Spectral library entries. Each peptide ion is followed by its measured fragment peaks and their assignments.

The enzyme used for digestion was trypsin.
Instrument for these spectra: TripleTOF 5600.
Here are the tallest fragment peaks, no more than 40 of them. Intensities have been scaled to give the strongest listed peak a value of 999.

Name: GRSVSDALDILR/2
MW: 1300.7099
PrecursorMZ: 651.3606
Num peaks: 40
115.088 82
175.121 385 y1
197.106 147 b2-NH3
266.124 106
271.172 164 y2-NH3
300.160 82
301.162 123 b3
341.019 80
353.068 80
401.289 999 y3
516.310 98 y4
530.284 99
584.291 98
602.278 360 b6
602.301 565
614.336 123 y11-NH3++
642.345 98 parent-H2O++
649.291 107
673.323 352 b7
700.408 180
700.446 589 y6
709.403 89
758.406 180
786.423 222 b8
815.455 317 y7
829.463 147
901.410 589
901.444 778 b9
901.479 237
902.476 270 y8
902.515 278
903.498 87
983.563 80 y9-H2O
1001.573 136 y9
1014.507 132 b10
1088.573 237
1088.626 131
1099.594 131
1127.616 171 b11
1128.584 82
Confidence in the match: high, 99%